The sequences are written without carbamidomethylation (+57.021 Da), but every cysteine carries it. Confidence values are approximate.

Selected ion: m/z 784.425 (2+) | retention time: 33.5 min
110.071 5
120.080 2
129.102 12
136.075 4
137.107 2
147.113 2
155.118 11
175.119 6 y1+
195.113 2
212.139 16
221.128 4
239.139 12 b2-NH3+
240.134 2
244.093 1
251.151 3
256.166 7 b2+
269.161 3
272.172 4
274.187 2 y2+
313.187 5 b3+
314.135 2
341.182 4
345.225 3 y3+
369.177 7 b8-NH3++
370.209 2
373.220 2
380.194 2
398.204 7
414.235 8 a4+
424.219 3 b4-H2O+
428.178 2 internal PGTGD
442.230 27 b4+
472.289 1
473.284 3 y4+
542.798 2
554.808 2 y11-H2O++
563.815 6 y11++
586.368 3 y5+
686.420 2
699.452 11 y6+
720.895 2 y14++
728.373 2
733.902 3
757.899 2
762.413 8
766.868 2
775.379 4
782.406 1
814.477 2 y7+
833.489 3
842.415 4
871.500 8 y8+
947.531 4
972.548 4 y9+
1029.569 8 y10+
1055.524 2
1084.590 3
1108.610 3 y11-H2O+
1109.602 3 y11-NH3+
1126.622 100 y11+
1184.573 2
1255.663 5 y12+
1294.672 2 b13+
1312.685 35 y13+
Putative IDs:
1. (+26)-TKGEPGTGDIIQAVR - 80%

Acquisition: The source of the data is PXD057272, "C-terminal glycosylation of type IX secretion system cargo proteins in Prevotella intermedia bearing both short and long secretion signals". The origin of the sample is Prevotella intermedia ATCC 25611 = DSM 20706. Conditions of this sample: strain: ATCC 25611; medium: brain-heart infusion and tryptic soy broth with hemin, vitamin K and cysteine; time: 24 h growth. Proteins were subjected to digestion with trypsin. Spectra from Orbitrap Fusion Lumos.